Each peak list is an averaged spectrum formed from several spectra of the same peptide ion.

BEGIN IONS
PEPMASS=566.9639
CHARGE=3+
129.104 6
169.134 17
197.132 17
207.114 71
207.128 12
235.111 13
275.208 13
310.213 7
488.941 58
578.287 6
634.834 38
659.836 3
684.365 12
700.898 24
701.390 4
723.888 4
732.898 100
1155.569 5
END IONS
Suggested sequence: SFPVLFDM[+15.9949]DKVEKK - very likely
Mods: oxidation on M8; Formula: C78H123N17O23S; Theoretical neutral mass: 1697.8698 Da; Explained intensity: 82%
Marked peaks: 732.898: y12++; 207.114: a2; 634.834: y10++; 700.898: y12-CH4SO++; 197.132: internal-PV; 169.134: internal-PV-CO; 235.111: b2; 275.208: y2; 684.365: y11++; 310.213: internal-PVL; 129.104: y1-H2O; 578.287: y9++; 1155.569: y9; 701.390: y12-CH4SO++ isotope; 723.888: y12-H2O++

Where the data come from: organism=Zea mays. Fragment ions were generated by CID.